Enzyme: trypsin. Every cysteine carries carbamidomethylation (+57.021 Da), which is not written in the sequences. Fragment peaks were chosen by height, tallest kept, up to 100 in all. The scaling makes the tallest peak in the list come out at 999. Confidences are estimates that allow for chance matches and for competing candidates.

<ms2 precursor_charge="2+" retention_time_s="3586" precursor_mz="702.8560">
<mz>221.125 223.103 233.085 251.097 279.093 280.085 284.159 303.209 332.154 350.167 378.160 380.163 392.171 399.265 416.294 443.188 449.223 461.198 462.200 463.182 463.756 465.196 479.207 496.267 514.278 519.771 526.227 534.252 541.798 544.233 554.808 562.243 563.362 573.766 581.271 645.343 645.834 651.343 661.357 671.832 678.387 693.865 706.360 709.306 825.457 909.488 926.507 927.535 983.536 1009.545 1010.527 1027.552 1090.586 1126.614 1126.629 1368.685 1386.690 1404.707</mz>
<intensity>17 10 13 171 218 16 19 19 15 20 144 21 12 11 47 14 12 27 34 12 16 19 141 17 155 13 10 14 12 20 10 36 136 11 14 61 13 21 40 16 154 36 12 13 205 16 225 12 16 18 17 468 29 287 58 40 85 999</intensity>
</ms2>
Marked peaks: 303.209 is y2, 416.294 is y3, 563.362 is y4, 678.387 is y5, 825.457 is y6, 926.507 is y7, 463.756 is y7++, 1027.552 is y8, 514.278 is y8++, 1126.629 is y9, 645.343 is y10++, 279.093 is b2, 378.160 is b3, 479.207 is b4, 399.265 is y3-NH3, 661.357 is y5-NH3, 909.488 is y7-NH3, 1009.545 is y8-H2O, 1010.527 is y8-NH3, 554.808 is y9-H2O++, 461.198 is b4-H2O, 562.243 is b5-H2O, 709.306 is b6-H2O, 251.097 is a2, 350.167 is a3, 693.865 is p-H2O++, 1404.707 is p, 465.196 is int TTFD
Candidate: DYVTTFDFLKR
Probability correct: 99%
Next best: none
Elemental formula: C66H97N15O19 | Calculated mass: 1403.7085 Da | Precursor mass error: -7.9 ppm | Bonds covered: 9 of 10